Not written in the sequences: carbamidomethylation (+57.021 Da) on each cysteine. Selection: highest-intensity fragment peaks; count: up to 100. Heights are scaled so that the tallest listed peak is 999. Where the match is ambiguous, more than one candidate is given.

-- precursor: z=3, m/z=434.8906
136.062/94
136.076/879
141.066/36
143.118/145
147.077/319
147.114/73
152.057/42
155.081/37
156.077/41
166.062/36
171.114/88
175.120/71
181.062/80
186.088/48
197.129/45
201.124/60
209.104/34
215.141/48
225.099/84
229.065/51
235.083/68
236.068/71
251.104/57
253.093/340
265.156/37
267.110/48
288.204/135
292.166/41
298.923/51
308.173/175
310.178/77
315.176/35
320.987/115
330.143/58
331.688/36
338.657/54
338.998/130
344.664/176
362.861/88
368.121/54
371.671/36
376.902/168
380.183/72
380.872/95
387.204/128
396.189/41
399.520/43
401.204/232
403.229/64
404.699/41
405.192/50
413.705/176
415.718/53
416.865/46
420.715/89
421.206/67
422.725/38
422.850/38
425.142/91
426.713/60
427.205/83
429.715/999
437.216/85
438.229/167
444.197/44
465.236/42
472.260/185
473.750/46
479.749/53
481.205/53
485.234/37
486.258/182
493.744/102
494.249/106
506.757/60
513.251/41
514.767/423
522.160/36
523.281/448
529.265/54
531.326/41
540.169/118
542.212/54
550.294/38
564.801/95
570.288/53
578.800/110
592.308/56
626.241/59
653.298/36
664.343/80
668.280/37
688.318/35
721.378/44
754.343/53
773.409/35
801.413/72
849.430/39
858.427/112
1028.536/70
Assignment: VAHEINHGIGQAG
Assignment confidence: 99%
Molecular formula: C55H87N19O18 | Theoretical neutral mass: 1301.6476 Da | From protein: Suprabasin (SBSN, Q6UWP8) | Position in protein: 97-109 | Precursor neutral mass: 1301.650 Da
Labelled peaks: a2 = 143.118, y2 = 147.077, b2 = 171.114, b3 = 308.173, b7++ = 401.204, b8-H2O++ = 420.715, b8-NH3++ = 421.206, b8++ = 429.715, b4 = 437.216, y6-NH3 = 485.234, b9++ = 486.258, b10++ = 514.767, b5 = 550.294, b11-NH3++ = 570.288, b11++ = 578.800, b6 = 664.343, a7 = 773.409, b7 = 801.413, y9-NH3 = 849.430, b8 = 858.427, b10 = 1028.536

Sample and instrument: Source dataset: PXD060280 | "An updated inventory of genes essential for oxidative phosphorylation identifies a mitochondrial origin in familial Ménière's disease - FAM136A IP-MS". This sample is of Homo sapiens origin. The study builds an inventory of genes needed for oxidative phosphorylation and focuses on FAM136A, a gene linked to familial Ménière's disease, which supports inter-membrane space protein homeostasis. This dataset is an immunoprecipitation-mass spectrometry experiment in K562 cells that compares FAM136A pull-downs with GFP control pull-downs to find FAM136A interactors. The protease here was trypsin. Setup: Orbitrap Exploris 480, HCD.